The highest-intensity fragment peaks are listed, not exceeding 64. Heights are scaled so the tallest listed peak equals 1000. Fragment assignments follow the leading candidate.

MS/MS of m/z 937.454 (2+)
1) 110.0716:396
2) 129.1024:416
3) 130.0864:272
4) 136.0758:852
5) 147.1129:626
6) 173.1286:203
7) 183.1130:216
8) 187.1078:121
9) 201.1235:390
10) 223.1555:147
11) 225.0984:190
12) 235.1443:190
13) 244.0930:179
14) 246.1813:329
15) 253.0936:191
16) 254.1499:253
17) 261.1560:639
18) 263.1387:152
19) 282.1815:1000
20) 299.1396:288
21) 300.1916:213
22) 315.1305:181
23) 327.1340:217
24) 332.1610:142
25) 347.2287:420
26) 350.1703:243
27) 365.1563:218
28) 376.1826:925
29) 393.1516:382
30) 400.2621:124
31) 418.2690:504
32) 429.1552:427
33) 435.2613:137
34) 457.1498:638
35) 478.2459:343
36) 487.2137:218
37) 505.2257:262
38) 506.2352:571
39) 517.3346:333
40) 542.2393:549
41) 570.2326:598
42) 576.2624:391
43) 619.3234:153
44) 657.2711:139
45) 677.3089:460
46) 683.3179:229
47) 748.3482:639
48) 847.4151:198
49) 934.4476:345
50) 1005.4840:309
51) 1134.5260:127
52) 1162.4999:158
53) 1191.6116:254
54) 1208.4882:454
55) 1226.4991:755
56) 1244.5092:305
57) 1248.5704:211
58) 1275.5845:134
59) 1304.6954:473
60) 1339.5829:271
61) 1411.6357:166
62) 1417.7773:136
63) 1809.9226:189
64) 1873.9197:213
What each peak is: 147.1129 y1, 246.1813 y2, 347.2287 y3, 418.2690 y4, 517.3346 y5, 1191.6116 y11, 1304.6954 y12, 1417.7773 y13, 457.1498 b4, 570.2326 b5, 683.3179 b6, 1244.5092 b11, 129.1024 y1-H2O, 130.0864 y1-NH3, 393.1516 b4-CH4SO, 506.2352 b5-CH4SO, 619.3234 b6-CH4SO, 1226.4991 b11-H2O, 1339.5829 b12-H2O, 429.1552 a4, 542.2393 a5, 1873.9197 prec, 110.0716 imm(H)
ID: GM[Oxidation]DHIIEDDTTIVATVK - 85%
Mods: oxidation on M2; Theoretical neutral mass: 1872.9139 Da; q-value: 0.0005; Measured neutral mass: 1872.893 Da; Order taken from the database: G1-H4, E7-T11

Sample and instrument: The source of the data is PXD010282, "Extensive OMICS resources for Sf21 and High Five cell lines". Species in the dataset: Spodoptera frugiperda and Trichoplusia ni. Conditions of this sample: strain: Sf21; material: cells; extract: tryptic peptides, high pH reversed-phase prefractionated; method: MaxQuant Andromeda peak list, HCD FTMS. The peptides come from proteins digested with trypsin. Note that fragments of known charge are reported as if singly charged.